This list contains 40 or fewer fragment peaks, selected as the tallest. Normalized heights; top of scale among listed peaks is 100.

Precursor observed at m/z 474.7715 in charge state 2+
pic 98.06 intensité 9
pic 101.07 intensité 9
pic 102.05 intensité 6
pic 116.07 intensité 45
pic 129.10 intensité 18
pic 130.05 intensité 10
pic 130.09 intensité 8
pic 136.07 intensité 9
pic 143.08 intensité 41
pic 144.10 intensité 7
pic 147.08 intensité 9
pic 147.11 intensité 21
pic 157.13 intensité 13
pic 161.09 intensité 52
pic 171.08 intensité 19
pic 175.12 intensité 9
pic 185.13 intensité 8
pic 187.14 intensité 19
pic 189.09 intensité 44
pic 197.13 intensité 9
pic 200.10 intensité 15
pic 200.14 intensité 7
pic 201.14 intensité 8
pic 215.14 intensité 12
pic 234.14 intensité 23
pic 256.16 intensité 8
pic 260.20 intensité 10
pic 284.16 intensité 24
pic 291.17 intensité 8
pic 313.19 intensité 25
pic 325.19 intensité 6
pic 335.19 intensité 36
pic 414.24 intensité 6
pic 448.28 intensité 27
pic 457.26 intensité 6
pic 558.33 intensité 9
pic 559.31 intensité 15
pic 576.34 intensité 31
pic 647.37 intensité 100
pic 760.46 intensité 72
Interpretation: STLAQLTSK
Match probability: 99%
Close rivals: nothing close
Formula: C40H73N11O15
Calculated mass: 947.5288 Da
Precursor error: -0.3 ppm
Bonds covered: 7 of 8
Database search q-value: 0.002
Neutral mass: 947.528 Da
Stretches of unproven order: S1-T2
Annotation: 147.11 is y(1) +K, 234.14 is y(2) +S, 335.19 is y(3) +T, 448.28 is y(4) +L, 576.34 is y(5) +Q, 647.37 is y(6) +A, 760.46 is y(7) +L, 189.09 is b(2) +ST, 129.10 is y(1)-18, 130.09 is y(1)-17, 558.33 is y(5)-18, 559.31 is y(5)-17, 171.08 is b(2)-18, 284.16 is b(3)-18, 161.09 is a(2), 157.13 is internal LA-28, 185.13 is internal LA, 187.14 is internal TL-28, 197.13 is internal TL-18, 200.10 is internal AQ, 215.14 is internal TL, 313.19 is internal LAQ, 414.24 is internal TLAQ, 101.07 is imm Q

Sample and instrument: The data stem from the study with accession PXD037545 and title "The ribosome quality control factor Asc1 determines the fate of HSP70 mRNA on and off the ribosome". The sample was taken from Saccharomyces cerevisiae. The study asks how the ribosome quality control factor Asc1 controls the fate of HSP70 mRNA, and which proteins interact with Asc1. FLAG-tagged Asc1 was immunoprecipitated from yeast grown under heat shock or basal conditions and the co-purifying proteins were identified by LC-MS/MS. Only one heat-shock immunoprecipitation run is in this dataset. Sample conditions: strain: BY4741; material: cell lysate; genotype: Asc1-3xFLAG tagged; treatment: heat shock 42°C; time: 1 h; medium: YPD; extract: anti-FLAG immunoprecipitation. Protease used: trypsin. Run on Orbitrap Fusion.